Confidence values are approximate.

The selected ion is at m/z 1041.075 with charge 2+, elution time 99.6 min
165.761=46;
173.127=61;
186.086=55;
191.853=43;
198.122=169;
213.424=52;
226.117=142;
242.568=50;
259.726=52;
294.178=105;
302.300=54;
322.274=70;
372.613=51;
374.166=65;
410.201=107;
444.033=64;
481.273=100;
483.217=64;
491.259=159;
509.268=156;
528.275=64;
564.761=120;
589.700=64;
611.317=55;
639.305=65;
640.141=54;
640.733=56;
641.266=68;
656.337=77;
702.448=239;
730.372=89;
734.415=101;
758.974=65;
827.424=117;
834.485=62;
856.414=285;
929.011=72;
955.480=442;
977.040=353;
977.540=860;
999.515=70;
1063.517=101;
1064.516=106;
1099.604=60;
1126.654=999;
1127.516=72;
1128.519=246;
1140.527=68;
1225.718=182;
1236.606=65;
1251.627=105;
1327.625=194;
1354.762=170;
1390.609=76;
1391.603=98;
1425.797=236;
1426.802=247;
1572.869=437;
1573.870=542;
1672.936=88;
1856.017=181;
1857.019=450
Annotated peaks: y2 +FK 294.178; y6 702.448; y10 1126.654; y11 +V 1225.718; y12 +E 1354.762; y13 +A 1425.797; y14 +F 1572.869; y17 +PSV 1856.017; y18^2+ +P 977.040; b2 +[+57.0215]-AP 226.117; b4 +PS 410.201; b5 +V 509.268; b6 +F 656.337; b8 +AE 856.414; b9 +V 955.480; b12 +PQA 1251.627; b5-18 491.259; a2 198.122; a5 481.273; int. PPSVF 528.275; y13 isotope 1426.802; y14 isotope 1573.870
Best match: [+57.0215]-APPSVFAEVPQAQPVLVFK 75%

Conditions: Source organism: Homo sapiens. Protease for the digest: trypsin. Instrument: Orbitrap Fusion Lumos (fragmentation by HCD).